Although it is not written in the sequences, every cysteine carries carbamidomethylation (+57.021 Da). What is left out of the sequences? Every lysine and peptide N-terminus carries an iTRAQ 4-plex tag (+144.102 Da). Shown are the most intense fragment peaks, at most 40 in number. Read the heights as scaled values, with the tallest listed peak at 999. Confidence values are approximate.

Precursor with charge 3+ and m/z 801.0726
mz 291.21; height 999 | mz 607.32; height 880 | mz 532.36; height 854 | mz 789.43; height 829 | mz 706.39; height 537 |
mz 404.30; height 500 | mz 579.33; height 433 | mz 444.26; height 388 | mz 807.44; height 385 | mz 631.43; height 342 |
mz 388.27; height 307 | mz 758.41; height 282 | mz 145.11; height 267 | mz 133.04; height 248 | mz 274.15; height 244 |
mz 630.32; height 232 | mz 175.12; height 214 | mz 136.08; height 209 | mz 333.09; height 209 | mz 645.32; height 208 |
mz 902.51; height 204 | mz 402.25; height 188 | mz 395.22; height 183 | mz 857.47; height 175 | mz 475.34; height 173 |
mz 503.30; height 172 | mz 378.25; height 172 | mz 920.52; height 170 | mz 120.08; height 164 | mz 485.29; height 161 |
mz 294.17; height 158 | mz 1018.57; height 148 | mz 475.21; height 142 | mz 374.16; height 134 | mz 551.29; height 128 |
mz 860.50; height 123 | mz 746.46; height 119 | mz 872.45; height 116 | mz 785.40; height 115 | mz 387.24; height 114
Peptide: ELGYVTLMCGDGTNDVGALK (almost certain)
Theoretical neutral mass: 2400.1909 Da
Intensity explained: 72%
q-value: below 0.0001
Measured neutral mass: 2400.196 Da
Order not shown by the fragments: M8-D11, G12-T13
Peak assignments: 133.04 = imm. C(cam), 136.08 = imm. Y, 145.11 = intact tag, 274.15 = b1, 291.21 = y1, 333.09 = CGD internal, 387.24 = b2, 404.30 = y2, 444.26 = b3, 475.34 = y3, 532.36 = y4, 579.33 = a4, 607.32 = b4, 631.43 = y5, 706.39 = b5, 746.46 = y6, 789.43 = b6-H2O, 807.44 = b6, 860.50 = y7, 902.51 = b7-H2O, 920.52 = b7, 1018.57 = y9

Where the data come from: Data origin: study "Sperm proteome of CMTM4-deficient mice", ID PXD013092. The sample was prepared from Mus musculus. Sample conditions: material: sperm; itraq mix: Cmtm4 knockout and wild type. Proteins were cut into peptides with trypsin. The instrument used was Q Exactive.